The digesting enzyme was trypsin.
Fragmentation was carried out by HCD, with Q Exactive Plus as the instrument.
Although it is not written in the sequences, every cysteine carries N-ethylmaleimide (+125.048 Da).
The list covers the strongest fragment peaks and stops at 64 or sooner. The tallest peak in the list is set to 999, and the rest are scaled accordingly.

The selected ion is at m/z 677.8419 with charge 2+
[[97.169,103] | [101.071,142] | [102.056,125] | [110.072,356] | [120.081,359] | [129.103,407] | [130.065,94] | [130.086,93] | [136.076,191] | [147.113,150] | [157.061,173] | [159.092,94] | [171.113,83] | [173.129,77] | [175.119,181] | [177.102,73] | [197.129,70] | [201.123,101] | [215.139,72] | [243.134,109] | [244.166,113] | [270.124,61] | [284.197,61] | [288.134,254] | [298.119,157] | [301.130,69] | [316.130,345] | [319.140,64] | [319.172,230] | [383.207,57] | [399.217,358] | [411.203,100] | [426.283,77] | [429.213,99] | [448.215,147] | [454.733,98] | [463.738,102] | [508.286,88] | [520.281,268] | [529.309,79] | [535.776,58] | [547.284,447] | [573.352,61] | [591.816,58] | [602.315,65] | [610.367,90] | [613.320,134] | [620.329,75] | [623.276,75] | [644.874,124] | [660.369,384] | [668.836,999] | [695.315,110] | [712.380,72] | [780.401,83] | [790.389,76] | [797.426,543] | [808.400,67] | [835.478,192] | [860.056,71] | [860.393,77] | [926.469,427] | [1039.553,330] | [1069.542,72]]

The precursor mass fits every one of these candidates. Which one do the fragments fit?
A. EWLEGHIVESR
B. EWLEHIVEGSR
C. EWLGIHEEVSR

Candidate B, EWLEHIVEGSR.

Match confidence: 99%
Annotated peaks:
m/z 102.06: a1
m/z 110.07: H immonium
m/z 159.09: W immonium
m/z 175.12: y1
m/z 215.14: int LE-CO
m/z 243.13: int LE
m/z 288.13: a2
m/z 298.12: b2-H2O
m/z 316.13: b2
m/z 319.17: y3
m/z 399.22: y7++
m/z 411.20: b3-H2O
m/z 429.21: b3
m/z 448.22: y4
m/z 454.73: y8-H2O++
m/z 463.74: y8++
m/z 520.28: y9++
m/z 547.28: y5
m/z 613.32: y10++
m/z 660.37: y6
m/z 668.84: p-H2O++
m/z 695.32: b5
m/z 780.40: y7-NH3
m/z 790.39: b6-H2O
m/z 797.43: y7
m/z 808.40: b6
m/z 926.47: y8
m/z 1039.55: y9